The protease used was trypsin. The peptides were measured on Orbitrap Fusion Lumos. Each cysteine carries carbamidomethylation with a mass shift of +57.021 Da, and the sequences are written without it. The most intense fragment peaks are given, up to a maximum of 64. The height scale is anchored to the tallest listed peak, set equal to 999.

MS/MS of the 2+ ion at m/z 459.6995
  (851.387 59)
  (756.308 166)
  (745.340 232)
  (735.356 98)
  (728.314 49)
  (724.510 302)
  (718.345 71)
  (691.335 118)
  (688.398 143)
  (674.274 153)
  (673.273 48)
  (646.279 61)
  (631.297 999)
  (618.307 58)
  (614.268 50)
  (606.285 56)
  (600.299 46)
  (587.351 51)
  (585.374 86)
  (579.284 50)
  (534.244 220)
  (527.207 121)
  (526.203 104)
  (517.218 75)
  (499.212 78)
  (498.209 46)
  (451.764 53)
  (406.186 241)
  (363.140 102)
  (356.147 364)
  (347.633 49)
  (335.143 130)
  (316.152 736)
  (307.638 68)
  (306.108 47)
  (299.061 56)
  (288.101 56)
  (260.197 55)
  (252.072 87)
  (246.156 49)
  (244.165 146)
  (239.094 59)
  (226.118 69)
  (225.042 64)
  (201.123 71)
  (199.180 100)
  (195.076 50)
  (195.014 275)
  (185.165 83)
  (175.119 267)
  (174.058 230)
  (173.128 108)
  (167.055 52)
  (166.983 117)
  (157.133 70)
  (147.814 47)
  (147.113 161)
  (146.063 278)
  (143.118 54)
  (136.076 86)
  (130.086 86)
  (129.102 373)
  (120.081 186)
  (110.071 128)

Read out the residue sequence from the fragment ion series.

Precursor record: m/z 459.6995 | charge 2+ | neutral mass 917.384 Da.

y ions in order from the C-terminus, measured from water plus a proton (19.018):
y1 175.119: +156.101 = R
y2 246.156: +71.037 = A
y3 406.186: +160.030 = C(+57.02)
y4 534.244: +128.058 = Q
y5 631.297: +97.053 = P
y6 745.340: +114.043 = N
From the last y ion to the whole peptide (MH+): 173.05 = M with the terminal +42.01

b-ion ladder, read starting at the N-terminus, from a single proton (1.007):
b1 174.058: +173.051 = M with the terminal +42.01
b2 288.101: +114.043 = N

Matched peptide: [Acetyl]-MNPQCAR. Calculated mass: 917.385 Da.

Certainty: 99%
Annotation:
146.06 → a1
174.06 → b1
175.12 → y1
226.12 → internal-PQ
246.16 → y2
288.10 → b2
307.64 → y5-NH3++
316.15 → y5++
406.19 → y3
517.22 → y4-NH3
534.24 → y4
614.27 → y5-NH3
631.30 → y5
728.31 → y6-NH3
745.34 → y6